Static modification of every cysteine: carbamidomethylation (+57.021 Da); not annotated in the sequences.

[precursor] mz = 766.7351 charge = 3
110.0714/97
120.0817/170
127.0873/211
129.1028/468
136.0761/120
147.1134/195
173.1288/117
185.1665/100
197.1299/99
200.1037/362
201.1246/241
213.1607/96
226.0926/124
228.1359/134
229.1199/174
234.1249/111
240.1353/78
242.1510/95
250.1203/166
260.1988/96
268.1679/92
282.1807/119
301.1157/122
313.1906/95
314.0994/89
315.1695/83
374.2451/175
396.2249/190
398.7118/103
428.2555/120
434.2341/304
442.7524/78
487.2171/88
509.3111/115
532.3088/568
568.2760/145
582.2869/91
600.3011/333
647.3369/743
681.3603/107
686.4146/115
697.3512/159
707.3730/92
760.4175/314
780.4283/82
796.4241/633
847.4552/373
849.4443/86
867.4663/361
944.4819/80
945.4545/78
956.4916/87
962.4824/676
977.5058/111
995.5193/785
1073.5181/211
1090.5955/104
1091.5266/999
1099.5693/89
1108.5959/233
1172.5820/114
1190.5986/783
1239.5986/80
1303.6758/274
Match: ISVQGDPVAQIVEDSIDGTNLK
Probability: 0.99
Modifications: none
Elemental formula: C98H164N26O37
Error: +3.7 ppm
Bond coverage: 17 of 21
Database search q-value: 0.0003
Protein's organism: Pogona vitticeps
Residues the ladder does not order: I1-S2, V3-Q4, G5-D6, G18-T19
Peaks accounted for: y1 = 147.1134, y2 = 260.1988, y3 = 374.2451, y5 = 532.3088, y6 = 647.3369, y7 = 760.4175, y8 = 847.4552, y9 = 962.4824, y10 = 1091.5266, y11 = 1190.5986, y12 = 1303.6758, b2 = 201.1246, b4 = 428.2555, b6 = 600.3011, b7 = 697.3512, b8 = 796.4241, b9 = 867.4663, b10 = 995.5193, b11 = 1108.5959, y1-18 = 129.1028, y6-18^2 = 315.1695, y9-18 = 944.4819, y9-17 = 945.4545, y10-18 = 1073.5181, y11-18 = 1172.5820, y13-18^2 = 707.3730, b3-18 = 282.1807, b6-18 = 582.2869, b9-18 = 849.4443, b10-18 = 977.5058, b11-18 = 1090.5955, a2 = 173.1288, IV-28 internal = 185.1665, PV internal = 197.1299, AQ internal = 200.1037, IV internal = 213.1607, VQ internal = 228.1359, VE internal = 229.1199, QI internal = 242.1510, PVA internal = 268.1679, QGD internal = 301.1157, AQI internal = 313.1906, PVAQ internal = 396.2249, PVAQI internal = 509.3111

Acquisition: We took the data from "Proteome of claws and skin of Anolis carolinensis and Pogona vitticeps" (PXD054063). Species listed for the study: Anolis carolinensis and Pogona vitticeps. Conditions of this sample: material: back skin. The protein sample was treated with trypsin for digestion. The mass spectrometer used was Orbitrap Exploris 480, with HCD as the fragmentation method.